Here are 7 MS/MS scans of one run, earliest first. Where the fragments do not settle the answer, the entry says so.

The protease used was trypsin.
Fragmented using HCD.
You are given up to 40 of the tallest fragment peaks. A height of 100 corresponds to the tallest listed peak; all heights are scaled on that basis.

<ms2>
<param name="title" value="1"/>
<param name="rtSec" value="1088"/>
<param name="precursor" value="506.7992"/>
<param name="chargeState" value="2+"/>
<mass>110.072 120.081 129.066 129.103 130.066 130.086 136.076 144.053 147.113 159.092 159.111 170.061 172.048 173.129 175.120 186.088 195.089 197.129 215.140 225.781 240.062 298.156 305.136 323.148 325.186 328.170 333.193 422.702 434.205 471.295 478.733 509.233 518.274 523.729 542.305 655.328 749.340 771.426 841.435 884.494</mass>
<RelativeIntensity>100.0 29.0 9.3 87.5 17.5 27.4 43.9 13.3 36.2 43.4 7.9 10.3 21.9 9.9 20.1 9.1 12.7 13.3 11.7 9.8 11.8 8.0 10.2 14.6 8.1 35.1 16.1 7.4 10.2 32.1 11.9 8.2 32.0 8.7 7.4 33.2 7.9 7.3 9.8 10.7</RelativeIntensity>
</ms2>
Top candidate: KLYHPNLK, probability 0.70
Assigned peaks: 147.113: y1 | 471.295: y4 | 771.426: y6 | 884.494: y7 | 542.305: b4 | 129.103: y1-H2O | 130.086: y1-NH3 | 325.186: int. PNL | 110.072: immonium H | 136.076: immonium Y

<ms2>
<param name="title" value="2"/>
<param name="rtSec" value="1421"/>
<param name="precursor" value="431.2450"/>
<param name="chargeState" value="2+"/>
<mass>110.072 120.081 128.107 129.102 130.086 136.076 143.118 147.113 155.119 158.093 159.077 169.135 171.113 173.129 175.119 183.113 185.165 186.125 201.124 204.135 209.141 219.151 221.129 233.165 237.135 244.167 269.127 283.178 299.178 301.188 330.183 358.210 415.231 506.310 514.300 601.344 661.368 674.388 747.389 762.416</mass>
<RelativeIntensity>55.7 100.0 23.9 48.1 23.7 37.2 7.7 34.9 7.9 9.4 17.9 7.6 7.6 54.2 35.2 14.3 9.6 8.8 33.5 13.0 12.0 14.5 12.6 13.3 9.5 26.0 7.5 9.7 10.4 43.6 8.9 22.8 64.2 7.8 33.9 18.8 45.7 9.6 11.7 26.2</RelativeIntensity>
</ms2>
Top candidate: VTFVGGPGK, probability 0.99
Chemical formula: C40H64N10O11 | Explained intensity: 62% | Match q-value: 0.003
Assigned peaks: 147.113: y1 | 204.135: y2 | 301.188: y3 | 358.210: y4 | 415.231: y5 | 514.300: y6 | 661.368: y7 | 762.416: y8 | 201.124: b2 | 129.102: y1-H2O | 130.086: y1-NH3 | 186.125: y2-H2O | 283.178: y3-H2O | 183.113: b2-H2O | 330.183: b3-H2O | 173.129: a2 | 269.127: int. GGPG | 120.081: immonium F

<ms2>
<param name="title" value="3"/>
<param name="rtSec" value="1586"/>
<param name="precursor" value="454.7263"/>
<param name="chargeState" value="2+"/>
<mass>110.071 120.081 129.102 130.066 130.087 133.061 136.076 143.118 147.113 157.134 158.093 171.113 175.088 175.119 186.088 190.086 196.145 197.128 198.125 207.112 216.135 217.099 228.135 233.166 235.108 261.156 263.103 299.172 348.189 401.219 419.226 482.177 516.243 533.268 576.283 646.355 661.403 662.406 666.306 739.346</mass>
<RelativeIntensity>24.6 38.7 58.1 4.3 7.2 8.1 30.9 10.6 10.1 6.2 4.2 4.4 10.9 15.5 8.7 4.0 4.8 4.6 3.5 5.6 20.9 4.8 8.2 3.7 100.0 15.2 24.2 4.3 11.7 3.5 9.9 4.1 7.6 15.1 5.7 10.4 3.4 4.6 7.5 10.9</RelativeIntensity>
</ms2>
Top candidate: DFLNASKN, probability 0.95
Chemical formula: C39H61N11O14 | Explained intensity: 54% | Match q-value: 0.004
Assigned peaks: 133.061: y1 | 261.156: y2 | 348.189: y3 | 419.226: y4 | 533.268: y5 | 646.355: y6 | 263.103: b2 | 401.219: y4-H2O | 516.243: y5-NH3 | 235.108: a2 | 158.093: int. NA-CO | 186.088: int. NA | 198.125: int. SK-H2O | 216.135: int. SK | 228.135: int. LN | 299.172: int. LNA | 120.081: immonium F

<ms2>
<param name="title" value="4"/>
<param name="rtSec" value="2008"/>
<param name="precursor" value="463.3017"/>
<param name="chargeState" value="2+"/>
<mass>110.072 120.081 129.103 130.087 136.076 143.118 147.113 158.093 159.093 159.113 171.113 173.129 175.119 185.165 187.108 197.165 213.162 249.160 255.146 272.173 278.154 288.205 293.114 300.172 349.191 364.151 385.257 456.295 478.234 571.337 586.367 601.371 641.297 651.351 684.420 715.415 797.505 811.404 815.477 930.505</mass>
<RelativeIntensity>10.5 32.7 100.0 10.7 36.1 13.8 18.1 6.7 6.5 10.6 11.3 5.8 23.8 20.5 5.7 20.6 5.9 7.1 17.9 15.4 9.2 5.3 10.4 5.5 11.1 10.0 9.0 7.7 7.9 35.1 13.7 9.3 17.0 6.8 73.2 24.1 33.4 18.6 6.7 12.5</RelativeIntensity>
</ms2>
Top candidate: KIIWLPR, probability 0.98
Chemical formula: C46H76N12O8 | Explained intensity: 31% | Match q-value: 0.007
Assigned peaks: 175.119: y1 | 272.173: y2 | 385.257: y3 | 571.337: y4 | 684.420: y5 | 797.505: y6 | 158.093: y1-NH3 | 255.146: y2-NH3 | 159.093: immonium W

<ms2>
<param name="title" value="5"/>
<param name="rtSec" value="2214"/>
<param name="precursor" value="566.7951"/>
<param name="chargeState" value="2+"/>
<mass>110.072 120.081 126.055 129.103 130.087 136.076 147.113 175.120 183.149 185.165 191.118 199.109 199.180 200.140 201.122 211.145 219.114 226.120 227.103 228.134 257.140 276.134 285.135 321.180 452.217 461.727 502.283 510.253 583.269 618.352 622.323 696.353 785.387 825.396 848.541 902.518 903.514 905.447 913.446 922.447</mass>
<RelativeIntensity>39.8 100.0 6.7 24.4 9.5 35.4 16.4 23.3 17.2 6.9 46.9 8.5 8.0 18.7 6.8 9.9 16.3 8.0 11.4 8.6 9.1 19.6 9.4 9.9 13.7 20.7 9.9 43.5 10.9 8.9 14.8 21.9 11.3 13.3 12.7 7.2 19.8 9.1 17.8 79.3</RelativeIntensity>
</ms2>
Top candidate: IPPELGYGMR, probability 0.95
Chemical formula: C51H81N13O14S | Explained intensity: 35% | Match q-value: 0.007
Assigned peaks: 175.120: y1 | 583.269: y5 | 696.353: y6 | 825.396: y7 | 922.447: y8 | 461.727: y8++ | 510.253: y9++ | 211.145: b2 | 183.149: a2 | 136.076: immonium Y

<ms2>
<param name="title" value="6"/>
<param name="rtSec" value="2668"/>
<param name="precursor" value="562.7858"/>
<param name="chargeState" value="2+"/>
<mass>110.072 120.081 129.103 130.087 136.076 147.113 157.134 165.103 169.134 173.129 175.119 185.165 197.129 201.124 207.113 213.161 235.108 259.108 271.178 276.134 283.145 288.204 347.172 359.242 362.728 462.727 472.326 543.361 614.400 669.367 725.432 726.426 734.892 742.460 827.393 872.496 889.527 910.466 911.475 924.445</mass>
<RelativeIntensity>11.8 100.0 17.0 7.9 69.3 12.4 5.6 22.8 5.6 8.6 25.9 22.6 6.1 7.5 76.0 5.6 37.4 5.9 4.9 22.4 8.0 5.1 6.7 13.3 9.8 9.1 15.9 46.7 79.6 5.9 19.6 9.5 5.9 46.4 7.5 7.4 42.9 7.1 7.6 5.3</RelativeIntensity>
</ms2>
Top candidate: LSPDEAFAFK, probability 0.60
Assigned peaks: 147.113: y1 | 827.393: y7 | 924.445: y8 | 462.727: y8++ | 201.124: b2 | 129.103: y1-H2O | 130.087: y1-NH3 | 173.129: a2 | 120.081: immonium F
Further peaks fit a co-eluting peptide: AYFQAAIALR (2+), giving 175.119: y1 | 235.108: b2 | 288.204: y2 | 359.242: y3 | 472.326: y4 | 543.361: y5 | 614.400: y6 | 742.460: y7 | 889.527: y8

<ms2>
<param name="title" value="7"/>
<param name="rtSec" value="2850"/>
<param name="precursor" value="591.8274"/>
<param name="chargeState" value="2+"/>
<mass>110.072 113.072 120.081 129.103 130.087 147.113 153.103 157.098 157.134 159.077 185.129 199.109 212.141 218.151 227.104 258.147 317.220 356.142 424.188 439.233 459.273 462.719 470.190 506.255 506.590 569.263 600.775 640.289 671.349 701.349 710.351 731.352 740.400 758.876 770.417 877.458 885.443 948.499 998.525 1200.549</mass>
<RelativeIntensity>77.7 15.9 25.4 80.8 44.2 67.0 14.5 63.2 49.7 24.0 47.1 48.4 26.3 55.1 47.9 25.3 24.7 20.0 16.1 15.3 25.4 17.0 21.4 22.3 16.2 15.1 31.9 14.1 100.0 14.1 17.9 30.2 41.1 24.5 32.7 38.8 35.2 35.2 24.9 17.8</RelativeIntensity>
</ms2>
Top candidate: ALLDVPDNLGR, probability 0.95
Chemical formula: C51H87N15O17 | Explained intensity: 23% | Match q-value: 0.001
Assigned peaks: 459.273: y4 | 671.349: y6 | 770.417: y7 | 885.443: y8 | 998.525: y9 | 185.129: b2 | 157.134: a2
Further peaks fit a co-eluting peptide: VGTPEENVAHFFEVAK (3+), giving 147.113: y1 | 157.098: b2 | 218.151: y2 | 258.147: b3 | 317.220: y3 | 740.400: y6 | 877.458: y7 | 948.499: y8